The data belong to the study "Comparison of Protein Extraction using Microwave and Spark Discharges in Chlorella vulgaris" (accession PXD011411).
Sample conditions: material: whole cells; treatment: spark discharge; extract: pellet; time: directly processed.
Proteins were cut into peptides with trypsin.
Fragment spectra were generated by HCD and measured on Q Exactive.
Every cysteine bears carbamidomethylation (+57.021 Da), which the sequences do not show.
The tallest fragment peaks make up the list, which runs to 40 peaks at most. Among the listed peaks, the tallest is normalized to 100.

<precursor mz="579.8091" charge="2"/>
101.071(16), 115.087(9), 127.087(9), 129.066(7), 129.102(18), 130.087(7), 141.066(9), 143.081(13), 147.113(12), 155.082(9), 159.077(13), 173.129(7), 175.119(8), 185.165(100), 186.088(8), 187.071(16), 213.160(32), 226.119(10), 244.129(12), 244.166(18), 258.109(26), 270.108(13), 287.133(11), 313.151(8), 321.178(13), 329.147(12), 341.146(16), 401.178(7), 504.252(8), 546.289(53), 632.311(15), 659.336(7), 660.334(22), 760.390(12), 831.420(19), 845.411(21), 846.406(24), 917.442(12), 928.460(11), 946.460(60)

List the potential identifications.
LVTGQNPQSSK, probability 99%

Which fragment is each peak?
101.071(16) immonium Q, 115.087(9) ?, 127.087(9) ?, 129.066(7) ?, 129.102(18) y1-H2O, 130.087(7) y1-NH3, 141.066(9) int. TG-H2O, 143.081(13) ?, 147.113(12) y1, 155.082(9) ?, 159.077(13) int. TG, 173.129(7) ?, 175.119(8) ?, 185.165(100) a2, 186.088(8) int. GQ, 187.071(16) ?, 213.160(32) b2, 226.119(10) int. PQ, 244.129(12) ?, 244.166(18) ?, 258.109(26) ?, 270.108(13) ?, 287.133(11) int. TGQ, 313.151(8) int. PQS, 321.178(13) y3, 329.147(12) ?, 341.146(16) ?, 401.178(7) int. TGQN, 504.252(8) ?, 546.289(53) y5, 632.311(15) ?, 659.336(7) ?, 660.334(22) y6, 760.390(12) ?, 831.420(19) ?, 845.411(21) y8, 846.406(24) ?, 917.442(12) ?, 928.460(11) ?, 946.460(60) y9

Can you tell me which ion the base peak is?
Peak m/z 185.165 -> a2: the first 2 residues (LV), charge 1+, minus CO.

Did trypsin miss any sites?
Zero.